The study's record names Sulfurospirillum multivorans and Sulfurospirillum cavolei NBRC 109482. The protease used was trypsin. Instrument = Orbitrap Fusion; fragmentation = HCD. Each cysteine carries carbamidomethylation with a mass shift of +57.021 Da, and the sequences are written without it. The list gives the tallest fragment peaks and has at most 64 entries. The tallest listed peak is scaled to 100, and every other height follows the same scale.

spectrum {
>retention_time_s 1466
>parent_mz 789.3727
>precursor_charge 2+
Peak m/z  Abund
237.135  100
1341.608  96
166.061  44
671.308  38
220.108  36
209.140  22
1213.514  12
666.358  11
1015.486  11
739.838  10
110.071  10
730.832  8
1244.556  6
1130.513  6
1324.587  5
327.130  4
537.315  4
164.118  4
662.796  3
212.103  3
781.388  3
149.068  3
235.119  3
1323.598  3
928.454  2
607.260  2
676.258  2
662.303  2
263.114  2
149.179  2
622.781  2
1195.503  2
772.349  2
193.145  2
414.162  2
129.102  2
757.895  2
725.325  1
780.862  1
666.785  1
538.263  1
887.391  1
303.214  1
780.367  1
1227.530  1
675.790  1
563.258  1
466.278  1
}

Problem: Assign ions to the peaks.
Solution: 110.071 imm H | 129.102 y1-H2O | 209.140 a2 | 212.103 internal-PN | 235.119 internal-HP | 237.135 b2 | 303.214 y2 | 327.130 internal-PND | 414.162 internal-PNDS | 466.278 y3 | 537.315 y4 | 563.258 b5 | 622.781 y10++ | 662.303 y11-H2O++ | 662.796 y11-NH3++ | 666.358 y5 | 671.308 y11++ | 676.258 internal-PNDSFD | 730.832 y12-H2O++ | 739.838 y12++ | 780.367 p-H2O++ | 780.862 p-NH3++ | 781.388 y6 | 928.454 y7 | 1015.486 y8 | 1130.513 y9 | 1227.530 y10-NH3 | 1244.556 y10 | 1323.598 y11-H2O | 1324.587 y11-NH3 | 1341.608 y11

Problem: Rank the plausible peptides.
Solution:
- VHPNDSFDEAYRK [0.99]